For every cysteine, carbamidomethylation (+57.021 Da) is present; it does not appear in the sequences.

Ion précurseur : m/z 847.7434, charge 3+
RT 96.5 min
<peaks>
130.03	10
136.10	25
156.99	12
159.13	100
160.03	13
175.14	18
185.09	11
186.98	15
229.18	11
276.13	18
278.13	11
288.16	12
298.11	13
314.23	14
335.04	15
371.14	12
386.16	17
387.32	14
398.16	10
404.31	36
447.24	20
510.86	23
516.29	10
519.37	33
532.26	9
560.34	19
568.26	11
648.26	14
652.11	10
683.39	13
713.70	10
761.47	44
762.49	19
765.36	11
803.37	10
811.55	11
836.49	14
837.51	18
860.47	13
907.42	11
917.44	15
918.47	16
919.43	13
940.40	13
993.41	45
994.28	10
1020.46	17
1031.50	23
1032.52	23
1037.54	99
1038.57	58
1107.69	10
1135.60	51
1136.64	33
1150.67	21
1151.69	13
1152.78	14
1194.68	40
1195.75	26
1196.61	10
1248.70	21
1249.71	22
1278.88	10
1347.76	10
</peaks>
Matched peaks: y1+ +R at 175.14, y2+ +L at 288.16, y6+ at 811.55, y7+ +E at 940.40, y8+ +P at 1037.54, y8++ at 519.37, y9+ +L at 1150.67, y10+ +Q at 1278.88, y16++ at 993.41, b4+ at 386.16, y8-NH3+ at 1020.46, a9+ at 860.47, y11++ or y18-H2O+++ at 713.70, imm W at 159.13, y8+ isotope at 1038.57, y9+ isotope at 1151.69
Best match: AAWGGNPSFDLFQLPEEHQELR
Estimated confidence: probable
PTMs: none
Molecular formula: C115H165N31O35
Theoretical neutral mass: 2540.2084 Da
Precursor error: -0.0 ppm
Matched intensity: 37%
Bond coverage: 9 of 21
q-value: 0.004
Protein match: Probable acyl-CoA dehydrogenase fadE25 (MSMEG_1821, A0QTF4)
Position in protein: 2-23
Taxon: Mycolicibacterium smegmatis
Neutral mass: 2540.208 Da

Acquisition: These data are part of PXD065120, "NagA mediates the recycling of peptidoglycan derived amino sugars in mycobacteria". Source species: Mycolicibacterium smegmatis. The sample: material: whole cells; medium: Middlebrook 7H9; time: mid-exponential phase (OD600 0.8); genotype: wild type. Enzyme used for proteolysis: trypsin. MS/MS acquired on Orbitrap Fusion. Fragment m/z values are accurate only to about 0.5.